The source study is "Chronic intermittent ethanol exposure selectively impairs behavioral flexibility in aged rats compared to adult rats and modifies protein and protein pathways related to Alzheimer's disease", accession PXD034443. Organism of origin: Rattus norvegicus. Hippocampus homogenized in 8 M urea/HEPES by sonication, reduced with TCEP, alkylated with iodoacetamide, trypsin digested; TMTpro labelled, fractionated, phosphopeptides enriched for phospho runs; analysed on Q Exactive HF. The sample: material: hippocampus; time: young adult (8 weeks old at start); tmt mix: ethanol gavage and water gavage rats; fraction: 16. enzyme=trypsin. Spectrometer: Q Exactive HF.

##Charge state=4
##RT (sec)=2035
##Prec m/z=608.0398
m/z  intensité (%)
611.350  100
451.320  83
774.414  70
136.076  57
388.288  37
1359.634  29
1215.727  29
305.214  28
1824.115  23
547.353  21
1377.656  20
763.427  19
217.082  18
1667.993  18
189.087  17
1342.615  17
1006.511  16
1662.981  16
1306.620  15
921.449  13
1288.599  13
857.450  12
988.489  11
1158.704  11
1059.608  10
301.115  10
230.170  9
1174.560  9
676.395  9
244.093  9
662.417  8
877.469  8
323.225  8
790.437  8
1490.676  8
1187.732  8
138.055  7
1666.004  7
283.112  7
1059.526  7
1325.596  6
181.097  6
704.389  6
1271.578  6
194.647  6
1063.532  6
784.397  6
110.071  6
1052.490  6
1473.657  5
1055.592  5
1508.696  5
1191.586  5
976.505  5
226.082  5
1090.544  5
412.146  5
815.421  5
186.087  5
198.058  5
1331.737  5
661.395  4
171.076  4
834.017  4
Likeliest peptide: SENK[TMTpro]NEGQDAMM[Oxidation]YC[Carbamidomethyl]K[TMTpro]
Confidence: very likely, 95%
Mods: a TMTpro tag on K4, oxidation on M12, carbamidomethylation on C14 and a TMTpro tag on K15; Formula: C87[13C]14H163N23[15N]4O35S3; Error: -0.7 ppm; Bonds covered: 12 of 14; Source protein: Neuroplastin (Nptn, P97546); Order not shown by the fragments: S1-E2, N3-K4
Identified fragments:
451.320  y1
611.350  y2
774.414  y3
921.449  y4
1052.490  y5
217.082  b2
763.427  b4
877.469  b5
1006.511  b6
1063.532  b7
1191.586  b8
1306.620  b9
1377.656  b10
1508.696  b11
857.450  y4-CH4SO
988.489  y5-CH4SO
1059.526  y6-CH4SO
1174.560  b8-NH3
1288.599  b9-H2O
1359.634  b10-H2O
1490.676  b11-H2O
189.087  a2
186.087  internal GQ
226.082  internal EN-H2O
244.093  internal EN
301.115  internal NEG
547.353  internal NK[TMTpro]
661.395  internal NK[TMTpro]N
676.395  internal ENK[TMTpro]
790.437  internal ENK[TMTpro]N
136.076  imm. Y
305.214  cleaved tag